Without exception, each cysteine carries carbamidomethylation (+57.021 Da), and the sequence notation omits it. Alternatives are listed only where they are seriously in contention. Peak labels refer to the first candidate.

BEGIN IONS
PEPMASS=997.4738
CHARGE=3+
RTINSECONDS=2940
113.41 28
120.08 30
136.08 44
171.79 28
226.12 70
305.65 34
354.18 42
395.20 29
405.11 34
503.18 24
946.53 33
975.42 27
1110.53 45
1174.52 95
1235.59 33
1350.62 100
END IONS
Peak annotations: y3 +TM(+15.99)K at 395.20 | y10 at 1174.52 | b8 at 946.53 | b10 +CE at 1235.59 | b11 +D at 1350.62 | y10-CH4SO at 1110.53 | int PQ at 226.12 | int PQQ at 354.18 | int CED at 405.11 | immonium F at 120.08 | immonium Y at 136.08
Proposed peptide: KLELADYLCEDPQQLSLEDTFSTM(+15.99)K (confidence 60%)

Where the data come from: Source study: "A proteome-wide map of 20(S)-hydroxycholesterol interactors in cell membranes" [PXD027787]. Sample from Mus musculus. Sample conditions: strain: NIH3T3; material: cell lysate; extract: biotinylated 20(S)-hydroxycholesterol probe pulldown. The digest was prepared with trypsin. Frag. method: HCD.